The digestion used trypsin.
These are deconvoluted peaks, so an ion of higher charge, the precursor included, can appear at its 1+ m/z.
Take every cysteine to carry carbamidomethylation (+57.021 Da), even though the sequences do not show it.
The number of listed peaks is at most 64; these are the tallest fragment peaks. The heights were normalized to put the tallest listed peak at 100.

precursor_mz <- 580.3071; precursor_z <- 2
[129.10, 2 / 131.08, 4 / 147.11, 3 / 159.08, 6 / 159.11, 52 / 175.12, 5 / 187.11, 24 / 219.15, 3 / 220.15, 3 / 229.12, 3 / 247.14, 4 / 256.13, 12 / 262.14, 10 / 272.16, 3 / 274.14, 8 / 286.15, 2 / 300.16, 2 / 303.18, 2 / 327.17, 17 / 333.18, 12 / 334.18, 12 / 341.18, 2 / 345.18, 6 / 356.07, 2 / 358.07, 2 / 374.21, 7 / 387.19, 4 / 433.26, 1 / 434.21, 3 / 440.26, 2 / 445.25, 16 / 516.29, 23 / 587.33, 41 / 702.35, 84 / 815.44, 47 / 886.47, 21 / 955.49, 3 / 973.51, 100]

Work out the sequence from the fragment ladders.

The precursor at m/z 580.3071, charge 2+, has a neutral mass of 1158.600 Da.

The y series goes from the C-terminus, and its starting value is water plus a proton (19.018):
y1 175.12: +156.10 = R
y2 303.18: +128.06 = Q
y3 374.21: +71.03 = A
y4 445.25: +71.04 = A
y5 516.29: +71.04 = A
y6 587.33: +71.04 = A
y7 702.35: +115.02 = D
y8 815.44: +113.09 = L/I
y9 886.47: +71.03 = A
y10 973.51: +87.04 = S
From the final y ion to the whole peptide (MH+): 186.10 = tentatively W, or S + V, order unknown

b ladder, read from the N-terminal end, beginning with a proton (1.007):
b2 187.11: +186.10 = tentatively S + V, order unknown
b3 274.14: +87.03 = S
b4 345.18: +71.04 = A

From these steps alone: <gap 186.10>SALDAAAAQR. Each L may be isoleucine.

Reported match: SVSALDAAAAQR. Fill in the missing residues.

186.10 = SV (calculated 186.100)
The peptide's calculated mass is 1158.599 Da.

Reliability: confident
Assigned peaks: 131.08 = int. SA-28, 159.08 = int. SA, 159.11 = a2, 175.12 = y1, 187.11 = b2, 229.12 = int. LD, 256.13 = b3-18, 272.16 = int. SAL, 274.14 = b3, 286.15 = y2-17, 300.16 = int. ALD, 303.18 = y2, 327.17 = b4-18, 345.18 = b4, 374.21 = y3, 387.19 = int. SALD, 440.26 = b5-18, 445.25 = y4, 516.29 = y5, 587.33 = y6, 702.35 = y7, 815.44 = y8, 886.47 = y9, 955.49 = y10-18, 973.51 = y10